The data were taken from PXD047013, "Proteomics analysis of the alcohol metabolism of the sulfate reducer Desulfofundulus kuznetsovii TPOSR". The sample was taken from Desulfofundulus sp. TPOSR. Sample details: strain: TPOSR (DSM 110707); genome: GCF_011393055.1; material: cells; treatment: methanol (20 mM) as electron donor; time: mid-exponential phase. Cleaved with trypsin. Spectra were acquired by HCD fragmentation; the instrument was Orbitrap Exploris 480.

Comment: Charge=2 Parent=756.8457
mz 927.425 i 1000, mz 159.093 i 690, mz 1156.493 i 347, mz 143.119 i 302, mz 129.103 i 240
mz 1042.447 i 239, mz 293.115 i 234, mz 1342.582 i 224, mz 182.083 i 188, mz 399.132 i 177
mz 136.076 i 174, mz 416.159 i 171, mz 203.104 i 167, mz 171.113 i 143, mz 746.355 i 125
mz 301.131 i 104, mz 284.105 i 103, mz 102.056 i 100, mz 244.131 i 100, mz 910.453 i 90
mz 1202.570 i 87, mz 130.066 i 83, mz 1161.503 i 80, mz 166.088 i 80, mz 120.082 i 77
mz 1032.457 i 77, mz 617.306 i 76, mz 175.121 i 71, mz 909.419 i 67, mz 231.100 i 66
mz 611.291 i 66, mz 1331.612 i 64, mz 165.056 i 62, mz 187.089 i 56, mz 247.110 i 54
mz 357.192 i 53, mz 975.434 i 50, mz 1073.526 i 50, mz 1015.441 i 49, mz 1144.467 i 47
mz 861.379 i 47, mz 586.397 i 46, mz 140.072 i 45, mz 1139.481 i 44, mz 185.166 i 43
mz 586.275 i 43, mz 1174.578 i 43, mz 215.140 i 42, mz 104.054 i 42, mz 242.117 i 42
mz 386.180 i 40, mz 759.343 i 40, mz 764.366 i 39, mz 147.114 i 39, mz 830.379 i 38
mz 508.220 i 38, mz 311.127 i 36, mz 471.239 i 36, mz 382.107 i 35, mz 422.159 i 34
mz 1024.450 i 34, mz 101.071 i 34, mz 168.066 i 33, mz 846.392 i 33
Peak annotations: 182.083 y1; 311.127 y2; 759.343 y5; 830.379 y6; 927.425 y7; 1042.447 y8; 1156.493 y9; 1342.582 y10; 171.113 b2; 357.192 b3; 471.239 b4; 586.275 b5; 910.453 b8; 1073.526 b9; 1202.570 b10; 1331.612 b11; 293.115 y2-H2O; 422.159 y3-H2O; 909.419 y7-H2O; 1024.450 y8-H2O; 1139.481 y9-NH3; 143.119 a2; 1174.578 a10; 301.131 internal WN; 416.159 internal WND; 617.306 internal PARYE; 746.355 internal PARYEE; 102.056 Imm-E; 136.076 Imm-Y; 159.093 Imm-W
Potential peptides:
  AVWNDPARYEEY, probability 0.99
Calculated monoisotopic mass: 1511.6681 Da | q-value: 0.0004 | Protein match: acetate--CoA ligase (SAMN02745219_02301, A0A1M6IEE4) | Precursor neutral mass: 1511.677 Da | Termini: one end was not made by the enzyme | Order taken from the database: A1-V2